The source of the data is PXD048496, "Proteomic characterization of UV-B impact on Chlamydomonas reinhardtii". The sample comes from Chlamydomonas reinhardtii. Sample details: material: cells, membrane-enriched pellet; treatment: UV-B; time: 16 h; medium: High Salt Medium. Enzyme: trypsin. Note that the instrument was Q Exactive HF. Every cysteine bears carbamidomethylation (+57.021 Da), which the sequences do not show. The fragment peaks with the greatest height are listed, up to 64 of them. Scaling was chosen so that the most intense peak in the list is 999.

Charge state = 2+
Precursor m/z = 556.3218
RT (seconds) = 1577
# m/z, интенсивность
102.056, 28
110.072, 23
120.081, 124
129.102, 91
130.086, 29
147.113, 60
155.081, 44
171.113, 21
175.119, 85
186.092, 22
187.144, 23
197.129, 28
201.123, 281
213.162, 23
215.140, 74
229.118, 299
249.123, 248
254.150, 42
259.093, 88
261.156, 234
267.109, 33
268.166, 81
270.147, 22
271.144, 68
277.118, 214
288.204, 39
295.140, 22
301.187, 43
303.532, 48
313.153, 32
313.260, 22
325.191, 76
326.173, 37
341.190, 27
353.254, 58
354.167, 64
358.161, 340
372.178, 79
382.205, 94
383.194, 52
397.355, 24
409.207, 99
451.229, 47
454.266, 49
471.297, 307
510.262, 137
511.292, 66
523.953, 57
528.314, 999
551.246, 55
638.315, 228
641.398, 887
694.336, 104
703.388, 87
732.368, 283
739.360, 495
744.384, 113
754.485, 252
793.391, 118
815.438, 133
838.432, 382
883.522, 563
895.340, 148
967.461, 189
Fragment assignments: y1 (147.11), y2 (261.16), y4 (471.30), y5 (528.31), y6 (641.40), y7 (754.49), y8 (883.52), b2 (229.12), b3 (358.16), y1-H2O (129.10), y1-NH3 (130.09), y4-NH3 (454.27), y5-NH3 (511.29), a2 (201.12), int. GP (155.08), int. LG (171.11), int. EE (259.09), int. LGP (268.17), int. EEI-H2O (354.17), int. EEI (372.18), int. GPIN (382.21), immonium E (102.06)
Top candidate: VEEILGPINK
P(correct): 0.99
PTMs: none
Elemental formula: C50H86N12O16
Theoretical neutral mass: 1110.6285 Da
Matched intensity: 54%
Backbone bonds with an ion: 7 of 9
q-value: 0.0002
Protein: H/ACA ribonucleoprotein complex subunit (CHLRE_13g567850v5, A0A2K3CZF8)
Location: 94-103
Organism: Chlamydomonas reinhardtii
Measured neutral mass: 1110.629 Da